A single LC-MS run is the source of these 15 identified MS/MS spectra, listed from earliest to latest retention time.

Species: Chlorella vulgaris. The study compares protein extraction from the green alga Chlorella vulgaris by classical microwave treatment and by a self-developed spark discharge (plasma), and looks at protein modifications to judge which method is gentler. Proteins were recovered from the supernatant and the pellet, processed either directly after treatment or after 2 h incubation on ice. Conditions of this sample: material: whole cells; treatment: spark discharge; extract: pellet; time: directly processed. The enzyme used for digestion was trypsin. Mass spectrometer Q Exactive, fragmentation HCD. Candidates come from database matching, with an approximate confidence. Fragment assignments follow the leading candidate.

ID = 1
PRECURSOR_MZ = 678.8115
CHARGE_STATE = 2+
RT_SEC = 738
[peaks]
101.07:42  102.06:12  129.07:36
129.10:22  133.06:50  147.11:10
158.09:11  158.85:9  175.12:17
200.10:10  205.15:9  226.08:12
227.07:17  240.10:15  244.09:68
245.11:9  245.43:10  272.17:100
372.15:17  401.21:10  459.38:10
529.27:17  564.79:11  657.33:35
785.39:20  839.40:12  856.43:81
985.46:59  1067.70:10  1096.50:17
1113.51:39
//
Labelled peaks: {"imm Q": 101.07, "imm E": 102.06, "y(1)-NH3": 158.09, "y(1)": 175.12, "internal-AQ": 200.10, "b(2)-H2O": 226.08, "b(2)-NH3": 227.07, "b(2)": 244.09, "y(2)": 272.17, "b(3)": 372.15, "y(3)": 401.21, "y(4)": 529.27, "y(5)": 657.33, "y(6)": 785.39, "y(7)-NH3": 839.40, "y(7)": 856.43, "y(8)": 985.46, "y(9)-NH3": 1096.50, "y(9)": 1113.51}
Shortlist:
* DQQEAQQQEPR (confident)
Neutral mass: 1355.608 Da

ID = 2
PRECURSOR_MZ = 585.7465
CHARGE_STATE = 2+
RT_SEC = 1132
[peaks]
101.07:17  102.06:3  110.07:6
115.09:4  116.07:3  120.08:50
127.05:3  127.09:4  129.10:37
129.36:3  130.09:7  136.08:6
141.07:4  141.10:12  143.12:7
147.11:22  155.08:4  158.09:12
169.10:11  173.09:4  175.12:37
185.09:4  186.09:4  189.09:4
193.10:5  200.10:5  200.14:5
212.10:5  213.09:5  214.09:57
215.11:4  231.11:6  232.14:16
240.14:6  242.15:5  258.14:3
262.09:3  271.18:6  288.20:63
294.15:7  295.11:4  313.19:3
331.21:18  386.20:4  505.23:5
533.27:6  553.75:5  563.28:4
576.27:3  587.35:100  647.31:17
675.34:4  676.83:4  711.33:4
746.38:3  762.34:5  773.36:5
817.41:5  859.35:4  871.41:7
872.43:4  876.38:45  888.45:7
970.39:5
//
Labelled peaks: {"imm F": 120.08, "y(1)-NH3": 158.09, "y(1)": 175.12, "y(2)-NH3": 215.11, "b(2)-CH4SO": 231.11, "y(2)": 232.14, "b(2)": 295.11, "y(3)": 331.21, "y(5)": 533.27, "p-CH4SO++": 553.75, "y(6)": 647.31, "y(7)": 762.34, "y(8)-NH3": 859.35, "y(8)": 876.38}
Shortlist:
* FM[Oxidation]NDNSDVGR (confident)
Neutral mass: 1169.478 Da

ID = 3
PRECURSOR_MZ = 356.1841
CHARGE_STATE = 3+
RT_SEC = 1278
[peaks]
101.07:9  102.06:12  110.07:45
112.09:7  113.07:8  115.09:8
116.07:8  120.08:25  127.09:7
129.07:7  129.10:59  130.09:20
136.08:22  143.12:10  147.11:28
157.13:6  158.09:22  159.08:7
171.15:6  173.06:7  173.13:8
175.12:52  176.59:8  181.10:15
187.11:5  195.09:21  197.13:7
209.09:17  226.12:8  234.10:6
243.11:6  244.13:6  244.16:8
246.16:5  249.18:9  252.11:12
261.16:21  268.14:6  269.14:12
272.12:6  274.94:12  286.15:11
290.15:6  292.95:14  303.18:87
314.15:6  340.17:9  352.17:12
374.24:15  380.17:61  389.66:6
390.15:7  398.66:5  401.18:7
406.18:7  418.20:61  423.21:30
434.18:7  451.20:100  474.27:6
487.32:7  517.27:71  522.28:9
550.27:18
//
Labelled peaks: {"imm Q": 101.07, "imm H": 110.07, "imm R-NH3": 112.09, "internal-GA": 129.07, "y(1)-NH3": 158.09, "internal-DG": 173.06, "y(1)": 175.12, "b(2)": 195.09, "b(3)-H2O": 234.10, "internal-GGQ": 243.11, "y(2)": 246.16, "b(3)": 252.11, "internal-VDG": 272.12, "y(3)-NH3": 286.15, "y(3)": 303.18, "internal-GGQA": 314.15, "a(4)": 352.17, "b(4)": 380.17, "y(4)-NH3": 401.18, "y(4)": 418.20, "a(5)": 423.21, "b(5)-NH3": 434.18, "b(5)": 451.20, "y(5)": 517.27, "a(6)": 522.28, "b(6)": 550.27}
Shortlist:
* HGGQAVVDGAR (confident)
Neutral mass: 1065.530 Da

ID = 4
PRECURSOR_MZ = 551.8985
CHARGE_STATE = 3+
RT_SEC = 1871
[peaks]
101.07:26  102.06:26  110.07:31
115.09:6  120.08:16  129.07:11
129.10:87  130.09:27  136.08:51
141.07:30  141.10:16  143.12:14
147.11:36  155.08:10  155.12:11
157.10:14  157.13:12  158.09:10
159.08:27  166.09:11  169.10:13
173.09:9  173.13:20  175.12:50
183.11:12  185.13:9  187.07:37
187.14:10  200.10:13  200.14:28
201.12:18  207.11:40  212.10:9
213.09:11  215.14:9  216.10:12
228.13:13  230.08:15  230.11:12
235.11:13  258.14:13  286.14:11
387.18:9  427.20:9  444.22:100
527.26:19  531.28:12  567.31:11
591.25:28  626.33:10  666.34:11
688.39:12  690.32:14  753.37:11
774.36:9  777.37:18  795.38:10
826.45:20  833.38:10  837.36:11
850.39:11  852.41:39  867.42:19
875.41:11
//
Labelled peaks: {"imm Q": 101.07, "y(1)-NH3": 158.09, "a(2)": 159.08, "y(1)": 175.12, "b(2)": 187.07, "y(4)-NH3": 427.20, "y(4)": 444.22, "y(5)-CH4SO": 527.26, "y(5)": 591.25, "y(6)-CH4SO": 626.33, "y(6)": 690.32, "y(7)": 837.36}
Shortlist:
* ADDNTATQM[Oxidation]VM[Oxidation]PGDR (probable)
Neutral mass: 1652.674 Da

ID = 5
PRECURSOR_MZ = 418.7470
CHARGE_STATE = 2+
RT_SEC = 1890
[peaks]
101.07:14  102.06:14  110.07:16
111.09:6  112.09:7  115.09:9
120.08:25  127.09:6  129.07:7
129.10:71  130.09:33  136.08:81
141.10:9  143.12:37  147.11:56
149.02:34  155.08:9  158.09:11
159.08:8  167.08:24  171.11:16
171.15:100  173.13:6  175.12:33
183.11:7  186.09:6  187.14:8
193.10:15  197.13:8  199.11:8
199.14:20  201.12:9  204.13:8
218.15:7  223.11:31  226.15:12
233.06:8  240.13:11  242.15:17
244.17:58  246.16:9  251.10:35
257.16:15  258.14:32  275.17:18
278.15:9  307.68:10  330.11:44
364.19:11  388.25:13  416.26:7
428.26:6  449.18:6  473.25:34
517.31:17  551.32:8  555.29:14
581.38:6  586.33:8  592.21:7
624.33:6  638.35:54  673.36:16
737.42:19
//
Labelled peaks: {"imm Q": 101.07, "y(1)-H2O": 129.10, "y(1)-NH3": 130.09, "imm Y": 136.08, "y(1)": 147.11, "a(2)": 171.15, "b(2)": 199.14, "y(2)-H2O": 257.16, "y(2)-NH3": 258.14, "y(2)": 275.17, "internal-SYL": 364.19, "y(3)": 388.25, "y(4)": 551.32, "y(5)": 638.35, "b(6)-NH3": 673.36, "y(6)": 737.42}
Shortlist:
* VVSYLQK (confident)
Neutral mass: 835.479 Da

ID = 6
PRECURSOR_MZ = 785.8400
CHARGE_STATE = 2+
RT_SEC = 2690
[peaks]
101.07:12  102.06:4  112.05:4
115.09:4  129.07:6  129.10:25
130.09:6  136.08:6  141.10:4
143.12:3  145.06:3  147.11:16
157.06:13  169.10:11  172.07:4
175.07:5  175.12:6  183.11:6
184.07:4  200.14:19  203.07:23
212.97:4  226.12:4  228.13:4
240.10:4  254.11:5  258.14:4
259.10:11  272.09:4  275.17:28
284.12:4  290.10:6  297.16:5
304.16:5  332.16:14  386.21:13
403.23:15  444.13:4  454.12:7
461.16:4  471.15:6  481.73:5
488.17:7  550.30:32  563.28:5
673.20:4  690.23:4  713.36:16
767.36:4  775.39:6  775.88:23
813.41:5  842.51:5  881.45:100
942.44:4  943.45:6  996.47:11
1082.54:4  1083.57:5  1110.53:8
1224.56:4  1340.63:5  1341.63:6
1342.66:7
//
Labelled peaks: {"imm Q": 101.07, "internal-GA": 129.07, "y(1)-H2O": 129.10, "y(1)-NH3": 130.09, "imm Y": 136.08, "internal-PA-CO": 141.10, "internal-SG": 145.06, "y(1)": 147.11, "internal-PA": 169.10, "internal-GN": 172.07, "a(2)": 175.07, "y(2)-H2O": 200.14, "b(2)": 203.07, "y(3)-NH3": 258.14, "internal-SGN": 259.10, "b(3)-H2O": 272.09, "y(3)": 275.17, "internal-DPA": 284.12, "b(3)": 290.10, "internal-PAY": 332.16, "y(4)-NH3": 386.21, "y(4)": 403.23, "b(5)-NH3": 444.13, "b(5)": 461.16, "y(5)": 550.30, "b(7)-NH3": 673.20, "b(7)": 690.23, "y(6)": 713.36, "y(8)": 881.45, "y(9)": 996.47, "y(10)": 1110.53, "y(11)": 1224.56}
Shortlist:
* SDSGNNDPAYFQGAK (confident)
Neutral mass: 1569.665 Da

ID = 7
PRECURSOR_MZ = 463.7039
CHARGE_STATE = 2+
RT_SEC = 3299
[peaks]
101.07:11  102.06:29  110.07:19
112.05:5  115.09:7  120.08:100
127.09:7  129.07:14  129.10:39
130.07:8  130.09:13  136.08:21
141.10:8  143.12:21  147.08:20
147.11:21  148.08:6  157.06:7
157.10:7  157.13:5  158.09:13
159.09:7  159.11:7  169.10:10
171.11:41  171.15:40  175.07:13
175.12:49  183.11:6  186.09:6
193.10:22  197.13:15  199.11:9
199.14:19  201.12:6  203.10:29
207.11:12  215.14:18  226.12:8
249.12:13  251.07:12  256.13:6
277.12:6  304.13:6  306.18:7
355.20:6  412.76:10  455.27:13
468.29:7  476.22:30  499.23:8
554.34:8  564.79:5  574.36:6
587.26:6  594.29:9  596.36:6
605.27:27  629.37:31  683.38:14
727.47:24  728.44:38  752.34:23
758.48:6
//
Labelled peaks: {"imm E": 102.06, "imm F": 120.08, "a(2)": 147.08, "b(2)-H2O": 157.06, "y(1)-NH3": 158.09, "imm W": 159.09, "b(2)": 175.07, "y(1)": 175.12, "b(3)-H2O": 304.13, "y(3)": 476.22, "y(4)-H2O": 587.26, "y(4)": 605.27, "y(5)": 752.34}
Shortlist:
* SSFEWDR (probable)
Neutral mass: 925.393 Da

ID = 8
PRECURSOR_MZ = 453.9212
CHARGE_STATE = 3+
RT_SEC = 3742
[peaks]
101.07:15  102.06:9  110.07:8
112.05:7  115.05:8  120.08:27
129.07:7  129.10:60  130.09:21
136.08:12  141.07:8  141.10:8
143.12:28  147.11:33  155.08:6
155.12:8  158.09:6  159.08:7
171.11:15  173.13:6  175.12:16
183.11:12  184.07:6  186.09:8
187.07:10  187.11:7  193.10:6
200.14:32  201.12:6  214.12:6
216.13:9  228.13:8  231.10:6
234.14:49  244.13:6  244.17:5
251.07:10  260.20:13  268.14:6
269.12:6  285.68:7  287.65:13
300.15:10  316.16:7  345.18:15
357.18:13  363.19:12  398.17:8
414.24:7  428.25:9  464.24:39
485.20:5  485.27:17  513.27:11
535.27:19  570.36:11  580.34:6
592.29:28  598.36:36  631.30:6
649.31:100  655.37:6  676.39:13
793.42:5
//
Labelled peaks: {"internal-GA-CO": 101.07, "imm E": 102.06, "internal-GG": 115.05, "internal-GA": 129.07, "y(1)-H2O": 129.10, "y(1)-NH3": 130.09, "internal-LG-CO": 143.12, "y(1)": 147.11, "internal-DA-CO": 159.08, "internal-LG": 171.11, "internal-GGA": 186.09, "internal-DA": 187.07, "y(2)-H2O": 216.13, "internal-GLG": 228.13, "internal-TE": 231.10, "y(2)": 234.14, "internal-KD": 244.13, "y(5)++": 268.14, "y(6)-H2O++": 287.65, "internal-DAL": 300.15, "y(7)-H2O++": 316.16, "y(3)-H2O": 345.18, "internal-DALG": 357.18, "y(3)": 363.19, "b(4)": 428.25, "y(4)": 464.24, "y(5)": 535.27, "a(6)": 570.36, "b(6)-H2O": 580.34, "y(6)": 592.29, "b(6)": 598.36, "y(7)-H2O": 631.30, "y(7)": 649.31}
Shortlist:
* IKDALGLGGATESK (confident)
Neutral mass: 1358.742 Da

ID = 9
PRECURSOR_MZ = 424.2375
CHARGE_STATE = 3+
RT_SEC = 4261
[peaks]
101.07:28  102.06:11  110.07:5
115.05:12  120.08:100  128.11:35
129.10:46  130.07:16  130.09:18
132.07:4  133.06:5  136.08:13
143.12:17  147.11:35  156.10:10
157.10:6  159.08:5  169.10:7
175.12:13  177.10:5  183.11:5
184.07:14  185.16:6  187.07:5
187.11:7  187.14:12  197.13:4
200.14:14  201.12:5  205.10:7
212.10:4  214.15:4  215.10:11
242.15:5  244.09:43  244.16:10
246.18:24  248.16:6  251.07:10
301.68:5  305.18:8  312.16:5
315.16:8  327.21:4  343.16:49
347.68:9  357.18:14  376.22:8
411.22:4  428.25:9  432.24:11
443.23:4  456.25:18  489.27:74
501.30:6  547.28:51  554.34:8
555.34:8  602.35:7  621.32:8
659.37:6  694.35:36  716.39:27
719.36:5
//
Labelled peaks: {"imm Q": 101.07, "imm E": 102.06, "y(1)-H2O": 129.10, "y(1)-NH3": 130.09, "y(1)": 147.11, "a(2)": 187.11, "b(2)": 215.10, "internal-GGE": 244.09, "y(2)": 246.18, "y(6)++": 301.68, "a(3)": 315.16, "b(3)": 343.16, "internal-DQL": 357.18, "a(4)": 428.25, "y(4)": 432.24, "b(4)": 456.25, "y(5)": 489.27, "y(6)": 602.35, "y(7)": 659.37, "y(8)": 716.39}
Shortlist:
* VDQLVGGLGGEVK (confident)
Neutral mass: 1269.691 Da

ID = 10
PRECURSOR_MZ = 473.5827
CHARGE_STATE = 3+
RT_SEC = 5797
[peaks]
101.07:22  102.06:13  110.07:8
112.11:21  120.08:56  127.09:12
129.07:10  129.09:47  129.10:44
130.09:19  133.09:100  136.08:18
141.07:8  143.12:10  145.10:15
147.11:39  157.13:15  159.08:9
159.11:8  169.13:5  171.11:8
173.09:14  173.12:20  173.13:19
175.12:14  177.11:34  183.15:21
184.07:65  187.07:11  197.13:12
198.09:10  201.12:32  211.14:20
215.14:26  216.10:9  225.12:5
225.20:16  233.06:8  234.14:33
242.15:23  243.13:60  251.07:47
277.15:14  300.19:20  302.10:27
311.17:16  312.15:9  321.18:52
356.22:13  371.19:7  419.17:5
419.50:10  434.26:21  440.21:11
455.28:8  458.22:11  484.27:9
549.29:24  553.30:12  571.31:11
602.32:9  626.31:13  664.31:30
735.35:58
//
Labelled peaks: {"imm Q": 101.07, "imm E": 102.06, "y(1)-H2O": 129.10, "y(1)-NH3": 130.09, "y(1)": 147.11, "a(2)": 215.14, "b(2)-H2O": 225.12, "y(2)": 234.14, "b(2)": 243.13, "internal-ADD": 302.10, "y(3)": 321.18, "b(3)": 356.22, "internal-EIQ": 371.19, "y(4)": 434.26, "internal-EIQS": 458.22, "b(4)": 484.27, "y(5)": 549.29, "b(5)-H2O": 553.30, "b(5)": 571.31, "y(6)": 664.31, "y(7)": 735.35}
Shortlist:
* LEIQSIADDISSK (confident)
Neutral mass: 1417.726 Da

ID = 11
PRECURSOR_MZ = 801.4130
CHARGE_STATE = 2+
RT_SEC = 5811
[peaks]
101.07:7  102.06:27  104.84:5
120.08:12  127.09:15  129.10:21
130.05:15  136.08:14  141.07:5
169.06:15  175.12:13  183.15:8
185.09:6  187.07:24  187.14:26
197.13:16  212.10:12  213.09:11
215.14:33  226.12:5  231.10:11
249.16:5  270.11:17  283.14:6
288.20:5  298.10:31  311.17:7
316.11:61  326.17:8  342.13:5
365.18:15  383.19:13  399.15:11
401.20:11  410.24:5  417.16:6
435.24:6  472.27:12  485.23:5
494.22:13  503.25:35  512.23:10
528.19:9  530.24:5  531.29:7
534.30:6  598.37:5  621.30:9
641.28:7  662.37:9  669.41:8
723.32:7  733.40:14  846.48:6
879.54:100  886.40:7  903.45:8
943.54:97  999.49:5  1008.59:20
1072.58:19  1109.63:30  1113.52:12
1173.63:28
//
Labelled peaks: {"imm Q": 101.07, "a(1)": 102.06, "b(2)-H2O": 169.06, "y(1)": 175.12, "b(2)": 187.07, "y(2)": 288.20, "b(3)-H2O": 298.10, "b(3)": 316.11, "internal-GEIT": 401.20, "internal-PLAQ": 410.24, "y(3)": 435.24, "y(8)++": 472.27, "b(5)-H2O": 512.23, "b(5)": 530.24, "y(4)": 534.30, "y(5)-CH4SO": 598.37, "b(6)-H2O": 641.28, "y(5)": 662.37, "y(6)-CH4SO": 669.41, "y(6)": 733.40, "y(7)": 846.48, "y(8)-CH4SO": 879.54, "y(8)": 943.54, "y(9)-CH4SO": 1008.59, "y(9)": 1072.58, "y(10)-CH4SO": 1109.63, "y(10)": 1173.63}
Shortlist:
* EGEITEPLAQVM[Oxidation]LR (confident)
Neutral mass: 1600.811 Da

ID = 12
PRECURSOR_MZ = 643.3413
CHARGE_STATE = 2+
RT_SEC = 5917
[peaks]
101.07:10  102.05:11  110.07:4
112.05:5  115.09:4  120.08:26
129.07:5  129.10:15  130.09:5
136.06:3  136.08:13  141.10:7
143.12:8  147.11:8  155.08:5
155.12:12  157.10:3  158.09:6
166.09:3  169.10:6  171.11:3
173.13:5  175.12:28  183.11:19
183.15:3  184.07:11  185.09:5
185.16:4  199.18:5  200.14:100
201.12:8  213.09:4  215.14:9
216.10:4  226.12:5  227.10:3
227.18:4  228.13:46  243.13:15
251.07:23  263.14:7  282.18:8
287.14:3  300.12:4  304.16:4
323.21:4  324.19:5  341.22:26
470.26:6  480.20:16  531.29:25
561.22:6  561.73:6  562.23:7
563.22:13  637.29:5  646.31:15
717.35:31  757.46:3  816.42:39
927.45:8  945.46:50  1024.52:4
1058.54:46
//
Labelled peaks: {"imm E": 102.05, "internal-VA-CO": 143.12, "y(1)-NH3": 158.09, "internal-VA": 171.11, "y(1)": 175.12, "internal-LL-CO": 199.18, "a(2)": 200.14, "internal-LE-CO": 215.14, "internal-LL": 227.18, "b(2)": 228.13, "internal-LE": 243.13, "y(2)-NH3": 287.14, "y(2)": 304.16, "b(3)-H2O": 323.21, "b(3)-NH3": 324.19, "b(3)": 341.22, "b(4)": 470.26, "y(4)": 531.29, "y(5)": 646.31, "y(6)": 717.35, "y(7)": 816.42, "y(8)-H2O": 927.45, "y(8)": 945.46, "y(9)": 1058.54}
Shortlist:
* NLLEVADNLER (confident)
Neutral mass: 1284.668 Da

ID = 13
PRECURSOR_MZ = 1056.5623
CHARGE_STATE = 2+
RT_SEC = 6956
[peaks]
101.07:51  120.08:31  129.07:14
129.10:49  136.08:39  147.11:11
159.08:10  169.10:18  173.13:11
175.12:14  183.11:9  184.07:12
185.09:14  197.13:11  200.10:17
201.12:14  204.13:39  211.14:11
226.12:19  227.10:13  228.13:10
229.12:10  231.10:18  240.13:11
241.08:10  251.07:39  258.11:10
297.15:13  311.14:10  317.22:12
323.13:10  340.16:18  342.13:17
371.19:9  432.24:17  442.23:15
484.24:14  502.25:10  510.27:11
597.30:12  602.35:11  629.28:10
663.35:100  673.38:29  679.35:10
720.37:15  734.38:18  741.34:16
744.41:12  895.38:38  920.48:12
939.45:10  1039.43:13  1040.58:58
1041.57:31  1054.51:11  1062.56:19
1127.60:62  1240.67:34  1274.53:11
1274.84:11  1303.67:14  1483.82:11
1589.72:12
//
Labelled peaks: {"imm Q": 101.07, "y(1)-H2O": 129.10, "y(1)": 147.11, "a(2)": 173.13, "b(2)-H2O": 183.11, "b(2)": 201.12, "y(2)": 204.13, "internal-PQA": 297.15, "y(3)": 317.22, "internal-QEL": 371.19, "y(4)": 432.24, "internal-AQEL": 442.23, "b(5)-H2O": 484.24, "b(5)": 502.25, "internal-PQAAAA": 510.27, "y(6)": 602.35, "y(7)": 673.38, "b(7)-H2O": 741.34, "y(11)": 1040.58, "y(12)": 1127.60, "y(13)": 1240.67}
Shortlist:
* SLTEAQELLSPQAAAAVDLGK (confident)
Neutral mass: 2111.110 Da

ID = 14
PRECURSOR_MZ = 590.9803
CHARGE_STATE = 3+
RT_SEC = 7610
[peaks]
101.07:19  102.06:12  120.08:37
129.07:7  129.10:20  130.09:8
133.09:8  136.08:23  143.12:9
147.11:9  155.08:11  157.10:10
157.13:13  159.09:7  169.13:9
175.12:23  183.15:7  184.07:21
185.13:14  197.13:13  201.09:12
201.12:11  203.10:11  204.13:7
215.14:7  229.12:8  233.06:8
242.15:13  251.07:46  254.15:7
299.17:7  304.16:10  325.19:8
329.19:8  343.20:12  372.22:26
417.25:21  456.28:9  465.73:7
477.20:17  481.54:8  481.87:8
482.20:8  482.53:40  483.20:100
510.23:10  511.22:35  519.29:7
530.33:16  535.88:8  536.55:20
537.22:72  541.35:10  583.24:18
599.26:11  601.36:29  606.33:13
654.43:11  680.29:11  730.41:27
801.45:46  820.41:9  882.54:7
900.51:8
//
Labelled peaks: {"a(2)": 101.07, "imm E": 102.06, "b(2)": 129.07, "y(1)": 175.12, "b(3)": 242.15, "b(4)": 299.17, "y(2)": 304.16, "y(3)": 417.25, "y(4)": 530.33, "y(5)": 601.36, "y(6)": 730.41, "y(7)": 801.45, "y(8)": 900.51}
Shortlist:
* GALGLTDDQVAEALLER (confident)
Neutral mass: 1769.919 Da
Further peaks fit a co-eluting peptide: SPLDLLVLPGR, charge 2, m/z 590.36; its peaks: y(3) 329.19, y(5) 541.35, y(6) 654.43, y(8) 882.54

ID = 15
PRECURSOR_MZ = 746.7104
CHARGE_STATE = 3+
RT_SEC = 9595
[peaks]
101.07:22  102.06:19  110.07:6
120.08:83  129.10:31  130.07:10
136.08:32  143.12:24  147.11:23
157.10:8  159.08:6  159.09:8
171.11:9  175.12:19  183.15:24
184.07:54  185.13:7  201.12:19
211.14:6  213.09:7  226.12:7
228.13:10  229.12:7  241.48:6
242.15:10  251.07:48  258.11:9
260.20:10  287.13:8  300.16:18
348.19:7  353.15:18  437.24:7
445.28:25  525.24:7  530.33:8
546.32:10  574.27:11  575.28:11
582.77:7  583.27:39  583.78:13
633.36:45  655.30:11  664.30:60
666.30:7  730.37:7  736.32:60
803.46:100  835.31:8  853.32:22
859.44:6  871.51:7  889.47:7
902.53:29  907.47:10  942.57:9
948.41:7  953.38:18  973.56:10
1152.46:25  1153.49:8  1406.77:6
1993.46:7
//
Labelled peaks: {"imm Q": 101.07, "imm E": 102.06, "imm F": 120.08, "y(1)-H2O": 129.10, "y(1)": 147.11, "internal-AVG": 228.13, "y(2)": 260.20, "internal-TGQ": 287.13, "internal-IAD": 300.16, "internal-SFI": 348.19, "y(4)": 445.28, "y(5)": 546.32, "y(6)": 633.36, "y(8)": 803.46, "b(8)-H2O": 835.31, "b(8)": 853.32, "y(17)-NH3++": 859.44, "y(9)": 902.53, "y(10)": 973.56, "b(11)": 1152.46}
Shortlist:
* SGETEDSFIADLAVGLSTGQIK (probable)
Neutral mass: 2237.109 Da